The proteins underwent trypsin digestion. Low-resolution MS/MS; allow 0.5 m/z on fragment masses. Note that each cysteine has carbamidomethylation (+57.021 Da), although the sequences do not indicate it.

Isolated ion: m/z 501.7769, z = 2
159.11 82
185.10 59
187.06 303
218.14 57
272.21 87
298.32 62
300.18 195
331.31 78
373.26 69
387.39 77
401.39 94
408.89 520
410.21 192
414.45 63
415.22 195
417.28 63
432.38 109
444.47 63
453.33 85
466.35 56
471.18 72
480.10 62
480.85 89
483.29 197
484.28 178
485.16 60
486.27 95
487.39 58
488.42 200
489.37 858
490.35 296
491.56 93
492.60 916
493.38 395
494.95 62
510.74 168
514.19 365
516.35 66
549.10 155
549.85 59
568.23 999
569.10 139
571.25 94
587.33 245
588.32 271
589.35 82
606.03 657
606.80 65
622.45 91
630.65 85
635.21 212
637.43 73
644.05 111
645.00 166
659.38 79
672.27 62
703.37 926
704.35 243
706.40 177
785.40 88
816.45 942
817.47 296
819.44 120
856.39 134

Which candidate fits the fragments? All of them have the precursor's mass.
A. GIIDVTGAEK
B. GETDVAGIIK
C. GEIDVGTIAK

C; GEIDVGTIAK. Count the b and y ions that match: 1 for A, 6 for B and 16 for C.

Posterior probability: 0.99
Peak annotations:
y8: 816.45
y7: 703.37
parent-H2O++: 492.60
y5: 489.37
y8++: 408.89
b5: 514.19
b2: 187.06
y5 isotope: 490.35
y8 isotope: 817.47
y6: 588.32
y7 isotope: 704.35
b4 or y4-NH3: 415.22
b3: 300.18
b9: 856.39
y4: 432.38
a5: 486.27
b6: 571.25
b8: 785.40
a3: 272.21
a2: 159.11
y6 isotope: 589.35
y3: 331.31
y5-H2O: 471.18
b7: 672.27
y2: 218.14